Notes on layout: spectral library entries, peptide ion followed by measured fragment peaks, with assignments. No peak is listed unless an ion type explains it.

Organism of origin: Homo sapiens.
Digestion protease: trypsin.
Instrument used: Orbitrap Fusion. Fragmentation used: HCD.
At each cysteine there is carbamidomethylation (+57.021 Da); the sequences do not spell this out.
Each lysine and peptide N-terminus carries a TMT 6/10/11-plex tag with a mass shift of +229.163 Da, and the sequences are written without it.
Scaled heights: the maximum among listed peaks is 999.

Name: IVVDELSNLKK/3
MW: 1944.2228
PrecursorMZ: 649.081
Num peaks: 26
230.170 999 tag ion
315.259 187 a1
343.253 287 b1
376.275 438 y1
423.814 37 y3^2
442.321 193 b2
480.834 35 y4^2
524.346 50 y5^2
541.392 84 b3
580.893 52 y6^2
643.402 63 prec-NH3^3
645.418 136 y7^2
656.418 229 b4
702.922 79 y8^2
733.529 62 y2
752.464 141 y9^2
785.464 168 b5
801.991 162 y10^2
898.544 63 b6
960.662 38 y4
985.583 28 b7
1047.705 78 y5
1099.615 42 b8
1212.699 31 b9
1404.854 48 y8
1503.912 36 y9
Probability correct: 0.99

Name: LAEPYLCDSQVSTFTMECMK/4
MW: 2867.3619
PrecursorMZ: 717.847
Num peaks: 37
120.080 299 imm F
133.043 249 imm C(cam)
136.075 911 imm Y
171.076 41 int(ST-H2O)
189.087 65 int(ST)
205.101 59 int(TM-CO)
216.098 80 int(SQ)
221.128 43 int(TF-CO)
228.134 39 int(QV)
230.170 614 tag ion
233.095 60 int(TM)
249.125 44 int(TF)
261.090 47 int(ME)
276.064 171 int(CD)
298.139 50 int(AEP)
315.260 77 a1
331.126 48 int(DSQ)
334.179 53 y3^2
343.255 188 b1
363.099 62 int(CDS)
376.275 999 y1
414.291 142 b2
491.158 42 int(CDSQ)
507.315 369 y2
543.333 747 b3
640.390 189 b4
667.344 426 y3
775.453 181 a5
778.373 70 y4-H2O
796.387 245 y4
803.449 631 b5
916.533 324 b6
927.425 116 y5
1028.480 99 y6
1076.571 56 b7
1175.547 43 y7
1278.631 64 b9
Probability correct: 0.99

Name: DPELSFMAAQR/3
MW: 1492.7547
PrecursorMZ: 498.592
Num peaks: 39
120.080 999 imm F
143.081 24 int(AA)
158.092 61 y1-NH3
175.089 28 int(MA-CO)
175.118 272 y1
183.112 54 int(LS-H2O)
199.107 23 int(PE-CO)
200.102 46 int(AQ)
201.123 35 int(LS)
203.084 32 int(MA)
207.112 133 int(SF-CO)
227.102 26 int(PE)
230.170 302 tag ion
235.108 59 int(SF)
251.122 62 int(FM-CO)
271.139 21 int(AAQ)
274.121 20 int(MAA)
279.115 19 int(FM)
286.150 128 y2-NH3
303.177 44 y2
345.196 370 b1
350.153 20 int(FMA)
357.187 38 y3-NH3
374.214 170 y3
428.222 36 y4-NH3
442.249 136 b2
445.251 450 y4
543.297 167 a3
571.291 638 b3
576.291 365 y5
656.384 99 a4
684.374 172 b4
723.358 150 y6
743.416 55 a5
753.396 273 b5-H2O
771.407 190 b5
810.391 128 y7
890.475 30 a6
918.482 45 b6
Probability correct: 0.99

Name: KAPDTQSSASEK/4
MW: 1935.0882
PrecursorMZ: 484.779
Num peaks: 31
159.076 46 int(SA)
189.087 92 int(DT-CO)
199.071 43 int(DT-H2O)
213.087 22 int(PD)
217.082 39 int(DT)
230.170 462 tag ion
244.158 67 y2-H2O^2
287.674 22 y3-H2O^2
294.218 34 b1^2
329.735 210 b2^2
376.275 684 y1
435.775 999 b4^2
477.295 192 b5-H2O^2
505.318 308 y2
541.326 59 b6-H2O^2
550.327 318 b6^2
574.344 49 y3-H2O
584.839 201 b7-H2O^2
587.428 24 b1
592.349 441 y3
593.845 168 b7^2
628.354 239 b8-H2O^2
637.357 97 b8^2
645.376 51 y4-H2O
663.387 134 y4
663.873 41 b9-H2O^2
672.883 24 b9^2
732.412 33 y5-H2O
750.424 44 y5
837.453 46 y6
971.587 24 b5
Probability correct: 0.99